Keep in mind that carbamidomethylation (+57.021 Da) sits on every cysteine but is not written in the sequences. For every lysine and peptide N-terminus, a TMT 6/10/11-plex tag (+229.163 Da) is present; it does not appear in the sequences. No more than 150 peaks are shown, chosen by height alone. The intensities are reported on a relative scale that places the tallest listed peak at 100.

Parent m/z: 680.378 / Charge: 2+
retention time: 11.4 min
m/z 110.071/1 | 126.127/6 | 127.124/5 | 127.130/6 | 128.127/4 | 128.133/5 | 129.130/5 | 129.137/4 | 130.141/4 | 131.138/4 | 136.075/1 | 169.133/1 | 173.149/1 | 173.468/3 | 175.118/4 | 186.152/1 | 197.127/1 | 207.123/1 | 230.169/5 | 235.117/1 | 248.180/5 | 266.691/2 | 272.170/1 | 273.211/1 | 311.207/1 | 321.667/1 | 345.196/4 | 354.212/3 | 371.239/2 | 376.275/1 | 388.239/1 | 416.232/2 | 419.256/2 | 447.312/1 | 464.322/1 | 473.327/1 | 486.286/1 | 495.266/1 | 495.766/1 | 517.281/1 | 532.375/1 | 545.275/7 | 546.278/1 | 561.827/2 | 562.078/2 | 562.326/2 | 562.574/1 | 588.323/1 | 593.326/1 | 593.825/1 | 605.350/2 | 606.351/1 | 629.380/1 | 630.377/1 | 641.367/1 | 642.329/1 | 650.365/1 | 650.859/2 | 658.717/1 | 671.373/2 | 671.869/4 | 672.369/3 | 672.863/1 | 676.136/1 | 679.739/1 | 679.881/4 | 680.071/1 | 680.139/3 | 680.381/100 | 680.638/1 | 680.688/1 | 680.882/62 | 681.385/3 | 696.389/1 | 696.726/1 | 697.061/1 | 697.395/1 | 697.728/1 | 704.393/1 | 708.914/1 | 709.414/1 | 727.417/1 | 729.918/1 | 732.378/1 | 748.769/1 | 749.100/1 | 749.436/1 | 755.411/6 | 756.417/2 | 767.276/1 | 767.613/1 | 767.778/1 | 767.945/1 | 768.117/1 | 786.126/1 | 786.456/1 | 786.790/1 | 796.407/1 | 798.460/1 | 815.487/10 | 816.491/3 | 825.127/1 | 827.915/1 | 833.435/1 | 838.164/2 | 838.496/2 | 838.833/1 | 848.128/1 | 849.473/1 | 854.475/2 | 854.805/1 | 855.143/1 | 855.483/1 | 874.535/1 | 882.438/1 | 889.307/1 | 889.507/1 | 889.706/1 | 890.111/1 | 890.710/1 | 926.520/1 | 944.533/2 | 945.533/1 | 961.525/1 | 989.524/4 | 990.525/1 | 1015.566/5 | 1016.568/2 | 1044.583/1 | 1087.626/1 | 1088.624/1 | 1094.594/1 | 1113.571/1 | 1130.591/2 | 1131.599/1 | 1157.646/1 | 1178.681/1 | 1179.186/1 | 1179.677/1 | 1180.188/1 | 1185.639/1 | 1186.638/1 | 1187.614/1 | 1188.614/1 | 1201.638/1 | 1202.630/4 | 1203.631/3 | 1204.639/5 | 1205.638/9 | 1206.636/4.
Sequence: DAEPLPHPVR
Estimated confidence: 99%
PTMs: only the fixed ones
Calculated mass: 1358.7509 Da
Share of listed intensity explained: 73%
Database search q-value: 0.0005
Protein's organism: Chaetomium thermophilum
Matched peaks:
ion	m/z
y1	175.118
y3	371.239
y5	605.350
y7	815.487
y8	944.533
y9	1015.566
b1	345.196
b2	416.232
b3	545.275
b4	642.329
b5	755.411
b7	989.524
b7²⁺	495.266
b9	1185.639
b9²⁺	593.326
y3-NH3	354.212
y5-NH3	588.323
y7-NH3	798.460
y8-H2O	926.520
a2	388.239
a3	517.281
a5	727.417
a7	961.525
a9	1157.646
precursor-H2O²⁺	671.373
precursor-NH3²⁺	671.869
precursor²⁺	680.381
PV-CO internal	169.133
PV internal	197.127
PH-CO internal	207.123
PH internal	235.117
imm H	110.071
whole tag	230.169
reporter ion	126.127
reporter ion	127.124
reporter ion	127.130
reporter ion	128.127
reporter ion	128.133
reporter ion	129.130
reporter ion	129.137
reporter ion	130.141
reporter ion	131.138
b7²⁺+i	495.766
b3+i	546.278
b9²⁺+i	593.825
y5+i	606.351
precursor-NH3²⁺+i	672.369
precursor²⁺+i	680.882
precursor²⁺+2i	681.385
b5+i	756.417
y7+i	816.491
y8+i	945.533
b7+i	990.525
y9+i	1016.568
b9+i	1186.638

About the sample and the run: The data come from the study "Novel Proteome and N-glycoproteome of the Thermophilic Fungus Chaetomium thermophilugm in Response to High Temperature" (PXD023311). The sample originates from Thermochaetoides thermophila. Sample details: strain: CGMCC 3.17990; material: mycelium; medium: CCM medium; time: 3 days growth; temperature: 30, 50 and 55 °C mixed in one TMT set; fraction: 8. The digestion used trypsin. The instrument was Q Exactive Plus, and the fragmentation method was HCD.